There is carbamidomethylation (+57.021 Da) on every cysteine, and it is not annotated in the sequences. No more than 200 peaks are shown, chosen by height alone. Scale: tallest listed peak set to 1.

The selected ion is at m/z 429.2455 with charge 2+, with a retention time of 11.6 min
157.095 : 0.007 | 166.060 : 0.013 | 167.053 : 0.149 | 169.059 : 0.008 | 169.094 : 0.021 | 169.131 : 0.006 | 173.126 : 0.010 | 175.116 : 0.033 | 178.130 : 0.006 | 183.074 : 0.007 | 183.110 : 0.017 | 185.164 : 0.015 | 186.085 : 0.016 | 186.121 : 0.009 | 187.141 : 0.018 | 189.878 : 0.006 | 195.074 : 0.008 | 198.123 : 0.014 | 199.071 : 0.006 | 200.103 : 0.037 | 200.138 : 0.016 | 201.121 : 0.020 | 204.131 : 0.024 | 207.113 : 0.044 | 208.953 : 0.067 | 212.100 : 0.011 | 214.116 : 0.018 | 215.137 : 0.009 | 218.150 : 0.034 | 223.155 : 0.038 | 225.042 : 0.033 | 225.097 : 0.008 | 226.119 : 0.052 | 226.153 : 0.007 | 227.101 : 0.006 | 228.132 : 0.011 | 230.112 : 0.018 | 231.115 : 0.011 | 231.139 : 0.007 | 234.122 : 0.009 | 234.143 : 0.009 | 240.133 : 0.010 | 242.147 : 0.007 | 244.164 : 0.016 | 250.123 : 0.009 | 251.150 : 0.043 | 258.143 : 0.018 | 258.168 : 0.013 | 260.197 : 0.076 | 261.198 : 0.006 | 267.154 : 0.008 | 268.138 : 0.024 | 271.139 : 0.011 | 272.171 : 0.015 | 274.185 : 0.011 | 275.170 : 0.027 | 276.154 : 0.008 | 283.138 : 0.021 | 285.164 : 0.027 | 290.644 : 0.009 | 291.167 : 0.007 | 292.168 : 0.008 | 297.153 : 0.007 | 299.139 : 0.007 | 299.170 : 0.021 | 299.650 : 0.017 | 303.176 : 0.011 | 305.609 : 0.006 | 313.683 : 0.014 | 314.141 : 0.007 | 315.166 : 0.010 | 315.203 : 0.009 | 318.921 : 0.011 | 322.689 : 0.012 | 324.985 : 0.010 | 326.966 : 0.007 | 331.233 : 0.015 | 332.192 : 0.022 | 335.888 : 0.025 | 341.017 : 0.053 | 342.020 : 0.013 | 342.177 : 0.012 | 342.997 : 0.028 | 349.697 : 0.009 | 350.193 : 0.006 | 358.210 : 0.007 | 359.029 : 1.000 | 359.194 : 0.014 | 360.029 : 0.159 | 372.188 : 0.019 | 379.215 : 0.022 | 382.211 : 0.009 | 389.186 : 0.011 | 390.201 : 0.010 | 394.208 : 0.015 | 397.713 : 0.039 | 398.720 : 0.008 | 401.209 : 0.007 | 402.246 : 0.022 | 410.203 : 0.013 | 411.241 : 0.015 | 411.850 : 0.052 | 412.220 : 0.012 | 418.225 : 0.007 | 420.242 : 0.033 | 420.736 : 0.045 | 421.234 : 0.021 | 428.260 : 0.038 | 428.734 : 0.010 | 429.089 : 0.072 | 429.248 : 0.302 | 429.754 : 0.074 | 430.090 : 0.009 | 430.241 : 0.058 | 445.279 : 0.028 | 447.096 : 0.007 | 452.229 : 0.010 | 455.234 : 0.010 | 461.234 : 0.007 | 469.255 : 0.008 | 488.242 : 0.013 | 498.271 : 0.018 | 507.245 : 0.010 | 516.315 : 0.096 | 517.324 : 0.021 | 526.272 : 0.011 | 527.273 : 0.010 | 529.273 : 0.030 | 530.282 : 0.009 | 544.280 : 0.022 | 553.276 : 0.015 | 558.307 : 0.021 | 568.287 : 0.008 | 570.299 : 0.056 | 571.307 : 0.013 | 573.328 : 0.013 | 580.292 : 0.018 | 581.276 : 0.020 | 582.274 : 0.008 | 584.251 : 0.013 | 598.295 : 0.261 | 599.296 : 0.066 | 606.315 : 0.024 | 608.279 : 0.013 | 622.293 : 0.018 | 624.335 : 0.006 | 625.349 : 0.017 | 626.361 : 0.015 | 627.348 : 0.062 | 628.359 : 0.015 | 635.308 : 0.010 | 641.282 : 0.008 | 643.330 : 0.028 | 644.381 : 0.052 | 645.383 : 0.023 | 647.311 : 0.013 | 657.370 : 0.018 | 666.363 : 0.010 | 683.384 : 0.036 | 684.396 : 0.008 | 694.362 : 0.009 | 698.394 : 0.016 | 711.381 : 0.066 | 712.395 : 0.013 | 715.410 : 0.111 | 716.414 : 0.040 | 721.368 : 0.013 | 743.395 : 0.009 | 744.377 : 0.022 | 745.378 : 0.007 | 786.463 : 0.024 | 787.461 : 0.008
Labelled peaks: 218.15: y2 | 331.23: y3 | 445.28: y4 | 516.32: y5 | 644.38: y6 | 322.69: y6 2+ | 715.41: y7 | 358.21: y7 2+ | 214.12: b3 | 342.18: b4 | 711.38: b8 | 200.14: y2-H2O | 201.12: y2-NH3 | 627.35: y6-NH3 | 698.39: y7-NH3 | 349.70: y7-NH3 2+ | 694.36: b8-NH3 | 186.12: a3 | 683.38: a8 | 420.24: precursor-H2O 2+ | 420.74: precursor-NH3 2+ | 429.25: precursor 2+ | 421.23: precursor-NH3 2+ 13C | 429.75: precursor 2+ 13C | 645.38: y6 13C | 716.41: y7 13C
Ranking:
- AAAQANLAK (99%)
Mods: none; Molecular formula: C36H64N12O12; Stretches of unproven order: none

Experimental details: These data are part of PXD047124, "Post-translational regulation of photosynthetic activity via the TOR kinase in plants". The sample was taken from Nicotiana benthamiana. The sample: material: leaf; treatment: biotin labelling; time: 2 h; extract: streptavidin enrichment of biotinylated proteins. For digestion, trypsin was used. Fragmentation by HCD; spectra measured on Q Exactive.